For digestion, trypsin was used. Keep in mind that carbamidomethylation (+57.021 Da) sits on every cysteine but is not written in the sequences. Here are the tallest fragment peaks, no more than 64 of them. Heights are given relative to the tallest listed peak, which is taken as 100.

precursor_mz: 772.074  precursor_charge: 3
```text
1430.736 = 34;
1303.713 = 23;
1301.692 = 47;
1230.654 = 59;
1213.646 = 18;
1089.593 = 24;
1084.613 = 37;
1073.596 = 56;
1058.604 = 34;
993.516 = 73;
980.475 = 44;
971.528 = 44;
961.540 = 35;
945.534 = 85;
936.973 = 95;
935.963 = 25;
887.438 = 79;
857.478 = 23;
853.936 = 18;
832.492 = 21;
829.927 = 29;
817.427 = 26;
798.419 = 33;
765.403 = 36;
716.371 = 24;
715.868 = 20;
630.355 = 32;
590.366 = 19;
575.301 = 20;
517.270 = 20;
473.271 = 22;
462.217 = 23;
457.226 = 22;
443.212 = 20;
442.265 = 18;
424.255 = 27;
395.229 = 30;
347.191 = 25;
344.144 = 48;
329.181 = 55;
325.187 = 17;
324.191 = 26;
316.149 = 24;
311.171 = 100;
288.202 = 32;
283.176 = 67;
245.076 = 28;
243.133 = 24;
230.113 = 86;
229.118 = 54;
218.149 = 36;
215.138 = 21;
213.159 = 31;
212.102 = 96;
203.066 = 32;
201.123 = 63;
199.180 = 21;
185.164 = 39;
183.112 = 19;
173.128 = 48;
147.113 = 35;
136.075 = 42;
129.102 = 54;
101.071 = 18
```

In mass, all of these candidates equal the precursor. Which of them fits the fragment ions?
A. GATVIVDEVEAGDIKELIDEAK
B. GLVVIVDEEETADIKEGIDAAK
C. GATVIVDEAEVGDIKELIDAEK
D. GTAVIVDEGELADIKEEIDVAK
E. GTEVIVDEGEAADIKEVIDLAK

A - GATVIVDEVEAGDIKELIDEAK. Per candidate, the matched b and y ions number 19 for A, 2 for B, 17 for C, 11 for D and 2 for E.

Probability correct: 99%
Fragment assignments:
- 101.071: a2
- 129.102: y1-18
- 147.113: y1
- 185.164: int(VI-28)
- 201.123: y2-17
- 212.102: b3-18
- 213.159: int(VI)
- 215.138: int(EL-28)
- 218.149: y2
- 229.118: int(EV)
- 230.113: b3
- 243.133: int(EL)
- 245.076: int(DE)
- 311.171: b4-18
- 329.181: b4
- 344.144: int(VDE)
- 347.191: y3
- 424.255: b5-18
- 442.265: b5
- 443.212: int(VDEV)
- 457.226: int(IVDE)
- 462.217: y4
- 575.301: y5
- 715.868: y13^2
- 716.371: y13^2 M+1
- 765.403: y14^2
- 817.427: y7
- 829.927: y15^2
- 887.438: y16^2
- 936.973: y17^2
- 993.516: y18^2
- 1058.604: y9
- 1230.654: y11
- 1301.692: y12
- 1430.736: y13